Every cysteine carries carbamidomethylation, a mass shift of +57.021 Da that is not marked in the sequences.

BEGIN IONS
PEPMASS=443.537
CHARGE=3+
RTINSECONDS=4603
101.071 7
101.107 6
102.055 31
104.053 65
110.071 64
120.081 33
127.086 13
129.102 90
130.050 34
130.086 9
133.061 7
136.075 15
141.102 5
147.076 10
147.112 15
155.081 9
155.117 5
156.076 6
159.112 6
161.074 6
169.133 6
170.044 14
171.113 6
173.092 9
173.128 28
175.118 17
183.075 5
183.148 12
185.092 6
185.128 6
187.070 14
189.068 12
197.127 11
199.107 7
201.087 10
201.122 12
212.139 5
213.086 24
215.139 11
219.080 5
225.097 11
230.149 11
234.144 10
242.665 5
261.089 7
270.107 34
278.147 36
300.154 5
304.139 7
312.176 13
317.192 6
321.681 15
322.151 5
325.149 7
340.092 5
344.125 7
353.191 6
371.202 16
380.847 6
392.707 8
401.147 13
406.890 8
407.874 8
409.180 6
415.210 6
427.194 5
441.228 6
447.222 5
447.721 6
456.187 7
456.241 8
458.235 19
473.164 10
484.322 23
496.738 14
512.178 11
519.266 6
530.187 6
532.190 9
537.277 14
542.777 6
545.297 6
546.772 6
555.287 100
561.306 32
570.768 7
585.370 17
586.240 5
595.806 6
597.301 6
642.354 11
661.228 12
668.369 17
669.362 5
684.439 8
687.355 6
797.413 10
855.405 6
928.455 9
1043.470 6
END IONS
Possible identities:
  MGPDMELPSHSK (confident, 99%)
PTMs: none
Elemental formula: C55H89N15O19S2
Matched intensity: 48%
Observed mass: 1327.589 Da
Residues whose order the peaks leave open: M1-G2
Interpreted peaks: y1 = 147.112, y2 = 234.144, y3 = 371.202, y4 = 458.235, y5 = 555.287, y5²⁺ = 278.147, y6 = 668.369, y7 = 797.413, y8 = 928.455, y9 = 1043.470, y10²⁺ = 570.768, y10³⁺ = 380.847, b2 = 189.068, b4 = 401.147, b5 = 532.190, b6 = 661.228, y1-H2O = 129.102, y1-NH3 = 130.086, y3-H2O = 353.191, y5-H2O = 537.277, a2 = 161.074, GPD internal = 270.107, PSH-H2O internal = 304.139, PSH internal = 322.151, PDM internal = 344.125, PSHS internal = 409.180, immonium K = 101.107, immonium E = 102.055, immonium M = 104.053, immonium H = 110.071

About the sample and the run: Sampled organism(s): Homo sapiens. Sample conditions: strain: K562; treatment: none (nuclear proteome); extract: nuclear extract, FASP digest; method: label-free, UPS2 spike-in. Ion dissociation was performed by HCD.